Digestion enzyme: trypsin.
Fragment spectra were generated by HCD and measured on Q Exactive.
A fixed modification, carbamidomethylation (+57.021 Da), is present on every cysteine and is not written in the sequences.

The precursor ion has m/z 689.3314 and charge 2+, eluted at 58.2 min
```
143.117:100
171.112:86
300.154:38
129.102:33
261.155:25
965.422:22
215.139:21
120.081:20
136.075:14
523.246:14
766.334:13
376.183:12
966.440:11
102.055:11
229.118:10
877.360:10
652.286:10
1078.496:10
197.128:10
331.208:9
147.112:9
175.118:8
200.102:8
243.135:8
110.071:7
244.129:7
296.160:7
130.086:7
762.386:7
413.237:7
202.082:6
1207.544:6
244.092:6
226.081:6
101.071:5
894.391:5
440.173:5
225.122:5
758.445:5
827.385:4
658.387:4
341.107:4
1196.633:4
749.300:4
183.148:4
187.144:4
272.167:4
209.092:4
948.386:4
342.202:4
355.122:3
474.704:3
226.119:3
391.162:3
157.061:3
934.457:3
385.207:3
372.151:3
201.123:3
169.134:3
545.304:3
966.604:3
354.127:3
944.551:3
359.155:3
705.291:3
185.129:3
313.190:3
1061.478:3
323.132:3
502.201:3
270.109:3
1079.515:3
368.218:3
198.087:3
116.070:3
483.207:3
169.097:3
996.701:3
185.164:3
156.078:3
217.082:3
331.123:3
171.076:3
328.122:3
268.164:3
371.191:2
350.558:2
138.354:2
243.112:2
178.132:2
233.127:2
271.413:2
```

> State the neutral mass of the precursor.
Neutral mass = 2 × (m/z − 1.00728) = 1376.648 Da.

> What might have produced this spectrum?
AVELAQNEFDNK
ID confidence: almost certain, 99%
Other contenders: none

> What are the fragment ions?
  101.071 imm Q
  102.055 imm E
  120.081 imm F
  129.102 y1-18
  130.086 y1-17
  143.117 a2
  147.112 y1
  171.112 b2
  185.129 internal-LA
  200.102 internal-AQ
  201.123 internal-VE-28
  215.139 internal-EL-28
  225.122 internal-EL-18
  226.081 internal-NE-18
  229.118 internal-VE
  243.135 internal-EL
  244.092 internal-NE
  244.129 y2-17
  261.155 y2
  300.154 b3
  342.202 internal-VEL
  359.155 y3-17
  372.151 internal-QNE
  376.183 y3
  391.162 internal-NEF
  413.237 b4
  474.704 y8-17^2
  523.246 y4
  652.286 y5
  749.300 y6-17
  766.334 y6
  877.360 y7-17
  894.391 y7
  965.422 y8
  1061.478 y9-17
  1078.496 y9
  1207.544 y10

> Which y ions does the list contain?
y1, y2, y3, y4, y5, y6, y7, y8, y9 and y10.

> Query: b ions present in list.
b2, b3 and b4.

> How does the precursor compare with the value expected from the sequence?
Expected m/z 689.3359; deviation -6.5 ppm.

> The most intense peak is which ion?
The peak at m/z 143.117 is assigned to a2, which represents the first 2 residues (AV), charge 1+, minus CO.